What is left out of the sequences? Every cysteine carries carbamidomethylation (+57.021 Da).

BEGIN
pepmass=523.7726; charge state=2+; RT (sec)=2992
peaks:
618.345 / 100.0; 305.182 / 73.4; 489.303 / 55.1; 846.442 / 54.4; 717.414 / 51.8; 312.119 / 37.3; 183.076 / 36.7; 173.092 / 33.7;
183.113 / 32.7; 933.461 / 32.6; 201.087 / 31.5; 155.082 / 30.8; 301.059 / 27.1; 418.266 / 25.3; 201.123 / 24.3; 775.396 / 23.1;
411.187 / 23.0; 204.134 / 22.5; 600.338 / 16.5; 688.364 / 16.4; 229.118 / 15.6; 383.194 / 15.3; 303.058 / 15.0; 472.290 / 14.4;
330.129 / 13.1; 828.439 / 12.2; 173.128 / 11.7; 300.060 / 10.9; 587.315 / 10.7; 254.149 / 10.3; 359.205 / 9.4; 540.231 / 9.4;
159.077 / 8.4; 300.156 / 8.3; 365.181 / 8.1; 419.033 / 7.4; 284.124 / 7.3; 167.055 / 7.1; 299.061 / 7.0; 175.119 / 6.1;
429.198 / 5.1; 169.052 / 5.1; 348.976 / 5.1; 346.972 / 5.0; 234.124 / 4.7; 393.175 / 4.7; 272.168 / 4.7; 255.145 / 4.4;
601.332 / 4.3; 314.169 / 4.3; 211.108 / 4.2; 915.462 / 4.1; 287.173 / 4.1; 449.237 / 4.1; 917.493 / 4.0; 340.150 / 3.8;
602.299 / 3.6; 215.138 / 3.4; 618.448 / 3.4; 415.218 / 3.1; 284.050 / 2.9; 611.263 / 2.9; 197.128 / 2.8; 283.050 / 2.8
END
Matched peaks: 159.08 is int TG; 173.09 is a2+; 183.08 is b2-H2O+; 197.13 is int IT-H2O; 201.09 is b2+; 201.12 is int EV-CO; 204.13 is y2+; 211.11 is int EV-H2O; 215.14 is int IT; 229.12 is int EV; 287.17 is y3-H2O+; 300.16 is int AEV; 305.18 is y3+; 312.12 is b3-H2O+; 314.17 is int EAI; 330.13 is b3+; 411.19 is b4-H2O+; 415.22 is y8-NH3++; 418.27 is y4+; 429.20 is b4+; 489.30 is y5+; 540.23 is b5-H2O+; 600.34 is y6-H2O+; 611.26 is b6-H2O+; 618.35 is y6+; 717.41 is y7+; 828.44 is y8-H2O+; 917.49 is y9+
Top hit: EAEVEAITGK
Probability correct: 99%
Modifications: none
Formula: C44H75N11O18
Monoisotopic mass: 1045.5292 Da
Precursor mass error: +1.4 ppm
Matched intensity: 60%
Bond coverage: 8 of 9
Protein: Uncharacterized protein (aq_809, O66992)
Residues: 210-219

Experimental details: The sample under study is from Aquifex aeolicus. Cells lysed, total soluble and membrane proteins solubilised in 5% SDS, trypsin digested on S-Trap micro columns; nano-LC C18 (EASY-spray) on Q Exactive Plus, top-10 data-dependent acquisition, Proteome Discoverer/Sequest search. Experimental condition: strain: VF5; material: cells; medium: SME mineral medium with H2/CO2 and thiosulfate; time: late exponential phase; extract: soluble fraction. The digestion used trypsin. Note that fragmentation was by HCD.